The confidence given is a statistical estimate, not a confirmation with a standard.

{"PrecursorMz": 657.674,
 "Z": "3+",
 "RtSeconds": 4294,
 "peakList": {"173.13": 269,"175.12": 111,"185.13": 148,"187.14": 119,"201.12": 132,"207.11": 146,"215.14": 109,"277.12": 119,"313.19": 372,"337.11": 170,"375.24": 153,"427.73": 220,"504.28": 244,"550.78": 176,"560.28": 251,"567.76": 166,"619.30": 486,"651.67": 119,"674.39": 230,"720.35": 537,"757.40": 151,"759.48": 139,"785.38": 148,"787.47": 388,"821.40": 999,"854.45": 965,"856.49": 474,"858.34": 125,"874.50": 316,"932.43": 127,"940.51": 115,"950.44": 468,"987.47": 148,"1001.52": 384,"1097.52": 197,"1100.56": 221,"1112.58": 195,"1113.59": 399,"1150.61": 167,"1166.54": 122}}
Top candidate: K[Carboxymethyl]LFIGGLSFETTDESLR
Probability: 70%
Precursor neutral mass: 1970.000 Da
Assignments:
m/z 821.40: y7
m/z 720.35: y6
m/z 619.30: y5
m/z 856.49: b8-H2O
m/z 950.44: y8
m/z 787.47: b7
m/z 874.50: b8
m/z 173.13: LS-CO internal
m/z 504.28: y4
m/z 674.39: b6
m/z 1097.52: y9
m/z 1150.61: b10
m/z 375.24: y3
m/z 759.48: a7
m/z 201.12: LS internal
m/z 932.43: y8-H2O
m/z 1166.54: y10-H2O
m/z 277.12: FE internal
m/z 651.67: prec-H2O+++
m/z 175.12: y1

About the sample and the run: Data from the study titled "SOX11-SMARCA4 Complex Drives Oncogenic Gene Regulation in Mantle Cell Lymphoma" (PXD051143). The sample originates from Homo sapiens. Conditions of this sample: strain: JVM2; material: nuclear protein extract; genotype: BioID2 only (control); treatment: doxycycline 0.1 ug/mL and biotin 50 uM; time: 24 h; extract: streptavidin pull-down of biotinylated proteins. Proteins were digested with trypsin. Instrument used: Orbitrap Fusion Lumos. Fragmentation used: HCD.